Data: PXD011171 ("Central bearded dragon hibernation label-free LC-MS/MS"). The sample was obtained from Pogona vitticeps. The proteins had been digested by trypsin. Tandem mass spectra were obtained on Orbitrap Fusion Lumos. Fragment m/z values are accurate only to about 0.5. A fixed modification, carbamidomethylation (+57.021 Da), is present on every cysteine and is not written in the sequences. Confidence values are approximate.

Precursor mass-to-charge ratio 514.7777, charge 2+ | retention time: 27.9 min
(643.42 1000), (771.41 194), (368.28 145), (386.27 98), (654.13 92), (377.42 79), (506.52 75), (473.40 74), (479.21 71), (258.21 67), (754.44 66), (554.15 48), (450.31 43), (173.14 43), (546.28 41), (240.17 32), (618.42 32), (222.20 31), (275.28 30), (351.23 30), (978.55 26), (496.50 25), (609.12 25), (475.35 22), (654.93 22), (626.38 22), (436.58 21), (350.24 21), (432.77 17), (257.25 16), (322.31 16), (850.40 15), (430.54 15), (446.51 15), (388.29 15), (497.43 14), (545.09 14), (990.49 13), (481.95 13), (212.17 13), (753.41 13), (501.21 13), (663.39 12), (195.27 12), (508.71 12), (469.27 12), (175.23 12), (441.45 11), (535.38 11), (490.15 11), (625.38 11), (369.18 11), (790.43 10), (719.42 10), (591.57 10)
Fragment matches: 240.17 [b2-H2O] | 258.21 [b2] | 368.28 [b3-H2O] | 386.27 [b3] | 450.31 [y8^2+] | 475.35 [y4] | 546.28 [y5] | 626.38 [y6-NH3] | 643.42 [y6] | 754.44 [y7-NH3] | 771.41 [y7]
Likeliest peptide: (+42.01)-SKQPASNVR (confident)
Formula: C42H73N15O15
Precursor error: -0.2 ppm
Explained intensity: 61%
From protein: Small muscular protein (SMPX, A0A6J0TBH1)
Residues: 2-10
Taxon: Pogona vitticeps
Stretches of unproven order: S6-R9